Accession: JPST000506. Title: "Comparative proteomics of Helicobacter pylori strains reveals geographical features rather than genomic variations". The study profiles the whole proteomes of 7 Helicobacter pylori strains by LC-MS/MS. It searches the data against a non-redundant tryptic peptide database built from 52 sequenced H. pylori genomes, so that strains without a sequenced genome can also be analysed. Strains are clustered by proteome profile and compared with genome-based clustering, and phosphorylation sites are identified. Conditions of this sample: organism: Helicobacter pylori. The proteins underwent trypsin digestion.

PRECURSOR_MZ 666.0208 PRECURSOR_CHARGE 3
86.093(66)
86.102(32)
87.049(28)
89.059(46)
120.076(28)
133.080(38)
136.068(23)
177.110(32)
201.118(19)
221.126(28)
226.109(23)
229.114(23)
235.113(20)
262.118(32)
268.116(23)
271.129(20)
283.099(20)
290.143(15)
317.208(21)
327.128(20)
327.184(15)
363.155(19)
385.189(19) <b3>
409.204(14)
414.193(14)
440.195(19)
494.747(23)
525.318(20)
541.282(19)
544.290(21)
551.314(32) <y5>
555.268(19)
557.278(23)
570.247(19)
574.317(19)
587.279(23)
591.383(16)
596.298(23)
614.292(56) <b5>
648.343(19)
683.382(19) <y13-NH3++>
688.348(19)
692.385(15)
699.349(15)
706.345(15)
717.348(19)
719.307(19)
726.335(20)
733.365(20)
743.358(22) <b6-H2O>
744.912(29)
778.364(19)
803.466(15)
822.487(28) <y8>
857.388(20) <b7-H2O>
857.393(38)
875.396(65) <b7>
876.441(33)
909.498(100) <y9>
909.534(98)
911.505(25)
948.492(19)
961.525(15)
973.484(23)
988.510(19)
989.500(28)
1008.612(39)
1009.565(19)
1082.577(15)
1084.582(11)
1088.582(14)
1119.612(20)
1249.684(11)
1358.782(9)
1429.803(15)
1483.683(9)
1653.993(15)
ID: [Carbamidomethyl]-VNNQTFNLVSGTLSFLGK - 40%
Observed mass: 1995.041 Da